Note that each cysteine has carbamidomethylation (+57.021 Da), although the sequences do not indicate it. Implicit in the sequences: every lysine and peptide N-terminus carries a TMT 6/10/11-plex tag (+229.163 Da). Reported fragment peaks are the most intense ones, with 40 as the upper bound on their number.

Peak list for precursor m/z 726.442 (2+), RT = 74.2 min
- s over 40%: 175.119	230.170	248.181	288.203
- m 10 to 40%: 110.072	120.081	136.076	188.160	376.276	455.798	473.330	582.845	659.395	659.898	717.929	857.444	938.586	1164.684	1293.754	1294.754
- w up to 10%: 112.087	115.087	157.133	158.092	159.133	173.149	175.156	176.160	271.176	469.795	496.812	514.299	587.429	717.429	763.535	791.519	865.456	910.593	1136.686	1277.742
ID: KGFFPEIR (high)
Elemental formula: C64[13C]8H112N14[15N]2O15; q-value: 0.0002; From protein: Complement factor H (CFH, Q28085); Location: 296-303; Protein's organism: Bos taurus; Order not shown by the fragments: G2-F3, P5-E6
Fragment annotation: immonium R-NH3 (112.087) | immonium F (120.081) | y1-NH3 (158.092) | y1 (175.119) | whole tag (230.170) | y2-NH3 (271.176) | y2 (288.203) | b4^2 (469.795) | y4 (514.299) | b6^2 (582.845) | b1 (587.429) | prec-NH3^2 (717.929) | b3 (791.519) | y7 (865.456) | a4 (910.593) | b4 (938.586) | a6 (1136.686) | b6 (1164.684)

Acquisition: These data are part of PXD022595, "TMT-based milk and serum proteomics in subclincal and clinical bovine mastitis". Sample from Bos taurus. Conditions of this sample: material: serum. The proteins underwent trypsin digestion. Spectrometer: Q Exactive.